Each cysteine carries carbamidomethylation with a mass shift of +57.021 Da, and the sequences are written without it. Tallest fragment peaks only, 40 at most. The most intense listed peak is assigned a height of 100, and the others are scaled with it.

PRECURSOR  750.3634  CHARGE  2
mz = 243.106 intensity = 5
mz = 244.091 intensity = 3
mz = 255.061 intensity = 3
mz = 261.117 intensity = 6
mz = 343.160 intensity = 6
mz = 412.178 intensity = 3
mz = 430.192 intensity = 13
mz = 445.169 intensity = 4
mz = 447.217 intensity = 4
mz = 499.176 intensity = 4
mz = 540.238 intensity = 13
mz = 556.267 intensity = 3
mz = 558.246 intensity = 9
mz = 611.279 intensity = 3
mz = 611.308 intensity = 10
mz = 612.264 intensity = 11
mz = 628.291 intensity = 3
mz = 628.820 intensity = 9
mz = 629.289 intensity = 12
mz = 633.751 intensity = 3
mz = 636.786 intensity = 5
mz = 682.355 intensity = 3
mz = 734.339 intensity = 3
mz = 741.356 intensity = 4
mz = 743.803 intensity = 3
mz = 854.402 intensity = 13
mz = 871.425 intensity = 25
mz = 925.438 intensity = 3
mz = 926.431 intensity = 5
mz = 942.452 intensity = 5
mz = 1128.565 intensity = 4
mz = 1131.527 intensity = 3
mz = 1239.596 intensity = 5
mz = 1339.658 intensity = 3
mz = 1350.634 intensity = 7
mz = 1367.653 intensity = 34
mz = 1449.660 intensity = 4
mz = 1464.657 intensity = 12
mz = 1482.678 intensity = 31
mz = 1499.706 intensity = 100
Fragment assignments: y2-H2O 243.106; y2-NH3 244.091; y2 261.117; b3 343.160; b4-H2O 412.178; b4 430.192; internal-NDSQ 445.169; b5-H2O 540.238; b11++ 556.267; b5 558.246; b6-H2O 611.279; internal-PKADAQ 611.308; b6-NH3 612.264; y12-NH3++ 628.291; b6 629.289; y12++ 636.786; precursor-H2O++ 741.356; y8-NH3 854.402; y8 871.425; y9-NH3 925.438; y9 942.452; b12 1239.596; a13 1339.658; b13-NH3 1350.634; b13 1367.653; precursor 1499.706
Putative IDs: {"LNDSQAPKADAQQN": "confident"}
Elemental formula: C60H98N20O25
Mass error: +7.4 ppm
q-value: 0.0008
Source protein: Immunoglobulin G-binding protein A (spa, P38507)
Organism: Staphylococcus aureus
Precursor neutral mass: 1498.712 Da

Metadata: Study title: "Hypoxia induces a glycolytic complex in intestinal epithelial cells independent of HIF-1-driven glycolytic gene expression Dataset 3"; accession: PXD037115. Sample: Homo sapiens. The sample: strain: Caco-2; material: cells. Protease: trypsin. The instrument was Q Exactive. These are deconvoluted peaks, so an ion of higher charge, the precursor included, can appear at its 1+ m/z.